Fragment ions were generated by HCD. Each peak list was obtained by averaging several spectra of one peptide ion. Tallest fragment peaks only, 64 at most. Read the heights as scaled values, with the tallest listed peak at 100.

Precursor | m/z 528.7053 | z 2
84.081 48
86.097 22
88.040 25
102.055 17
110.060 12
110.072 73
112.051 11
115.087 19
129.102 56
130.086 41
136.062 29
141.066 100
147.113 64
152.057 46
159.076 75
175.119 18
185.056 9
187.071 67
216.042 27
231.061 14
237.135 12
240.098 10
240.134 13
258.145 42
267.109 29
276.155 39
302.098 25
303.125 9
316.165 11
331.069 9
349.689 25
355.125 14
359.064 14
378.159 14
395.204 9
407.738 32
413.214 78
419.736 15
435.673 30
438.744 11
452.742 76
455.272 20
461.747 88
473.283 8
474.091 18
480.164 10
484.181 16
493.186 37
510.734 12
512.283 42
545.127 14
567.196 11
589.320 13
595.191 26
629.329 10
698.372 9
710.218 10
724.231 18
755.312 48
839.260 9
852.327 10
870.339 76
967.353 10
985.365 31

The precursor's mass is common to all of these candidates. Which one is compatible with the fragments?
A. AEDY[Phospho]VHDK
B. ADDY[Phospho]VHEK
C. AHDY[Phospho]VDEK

Best fit: B

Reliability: 99%
Interpreted peaks:
ion	m/z
Imm-K-NH3	84.08
Imm-D	88.04
Imm-E	102.06
Imm-H	110.07
y1-H2O	129.10
y1-NH3	130.09
y1	147.11
a2	159.08
b2	187.07
Imm-Y(ph)	216.04
internal-DD	231.06
internal-VH	237.14
y2-H2O	258.15
internal-HE	267.11
y2	276.16
b3	302.10
internal-DY[Phospho]-CO	331.07
internal-DY[Phospho]	359.06
y5²⁺	378.16
y3-H2O	395.20
y3	413.21
y6²⁺	435.67
internal-DDY[Phospho]	474.09
internal-Y[Phospho]VH	480.16
y7-H2O²⁺	484.18
y7²⁺	493.19
y4	512.28
b4	545.13
internal-DY[Phospho]VH	595.19
y5	755.31
y6-H2O	852.33
y6	870.34
y7-H2O	967.35
y7	985.37